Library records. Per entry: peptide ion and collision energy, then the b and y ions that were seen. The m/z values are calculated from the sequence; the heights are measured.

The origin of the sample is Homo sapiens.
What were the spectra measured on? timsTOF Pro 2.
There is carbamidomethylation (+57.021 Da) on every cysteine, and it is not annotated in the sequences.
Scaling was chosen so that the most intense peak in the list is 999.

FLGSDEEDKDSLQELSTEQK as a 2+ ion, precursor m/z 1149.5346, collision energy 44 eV
505.262=984 = y4
962.479=447 = y8
1136.474=477 = b10
1162.595=999 = y10
1223.506=424 = b11

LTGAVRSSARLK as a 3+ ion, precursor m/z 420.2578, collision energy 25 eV
422.238=138 = b9^2+
494.307=192 = y9^2+
500.288=170 = b10^2+
522.817=639 = y10^2+
573.341=999 = y11^2+
574.367=92 = y5
661.399=162 = y6

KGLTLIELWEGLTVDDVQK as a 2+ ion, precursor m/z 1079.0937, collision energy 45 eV
374.240=452 = y3
489.267=659 = y4
513.340=707 = b5
604.294=415 = y5
626.424=377 = b6
703.362=556 = y6
755.466=867 = b7
804.410=490 = y7
868.550=999 = b8
974.515=424 = y9
1054.630=386 = b9
1103.558=565 = y10
1183.672=782 = b10
1353.778=490 = b12
1402.721=368 = y12
1454.825=254 = b13